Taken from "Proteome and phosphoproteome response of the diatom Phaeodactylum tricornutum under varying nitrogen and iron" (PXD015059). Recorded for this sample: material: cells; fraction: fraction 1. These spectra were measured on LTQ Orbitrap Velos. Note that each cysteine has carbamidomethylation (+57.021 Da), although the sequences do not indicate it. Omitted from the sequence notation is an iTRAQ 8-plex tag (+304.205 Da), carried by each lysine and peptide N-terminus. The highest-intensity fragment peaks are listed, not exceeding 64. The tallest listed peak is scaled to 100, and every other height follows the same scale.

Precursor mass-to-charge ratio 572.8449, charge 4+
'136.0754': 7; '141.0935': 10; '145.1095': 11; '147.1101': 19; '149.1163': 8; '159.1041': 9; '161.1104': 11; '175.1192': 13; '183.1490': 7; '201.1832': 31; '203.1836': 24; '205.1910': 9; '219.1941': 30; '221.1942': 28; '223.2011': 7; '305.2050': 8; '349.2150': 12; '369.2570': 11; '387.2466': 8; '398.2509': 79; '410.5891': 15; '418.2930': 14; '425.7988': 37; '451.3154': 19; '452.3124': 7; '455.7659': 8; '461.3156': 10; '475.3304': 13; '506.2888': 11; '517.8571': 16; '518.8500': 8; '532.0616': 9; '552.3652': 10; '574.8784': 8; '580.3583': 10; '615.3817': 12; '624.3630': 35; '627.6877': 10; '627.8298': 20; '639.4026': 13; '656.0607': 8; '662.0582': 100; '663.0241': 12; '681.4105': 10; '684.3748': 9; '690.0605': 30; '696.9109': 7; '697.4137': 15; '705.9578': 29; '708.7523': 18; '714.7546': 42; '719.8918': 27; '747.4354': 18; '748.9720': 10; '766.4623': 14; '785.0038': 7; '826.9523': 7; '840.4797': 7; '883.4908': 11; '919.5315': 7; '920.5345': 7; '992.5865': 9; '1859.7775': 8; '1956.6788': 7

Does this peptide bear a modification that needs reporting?
Nope.

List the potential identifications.
IKALNETDSTKR
Certainty: very strong
Other possibilities: none

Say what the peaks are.
175.1192 = y1 | 398.2509 = y4^2+ | 418.2930 = b1 | 425.7988 = b2^2+ | 452.3124 = b3-18^2+ | 455.7659 = y5^2+ | 461.3156 = b3^2+ | 506.2888 = y6^2+ | 517.8571 = b4^2+ | 574.8784 = b5^2+ | 624.3630 = y11^3+ | 627.8298 = y8^2+ | 639.4026 = b6^2+ | 681.4105 = b7-17^2+ | 684.3748 = y9^2+ | 719.8918 = y10^2+ | 747.4354 = b8^2+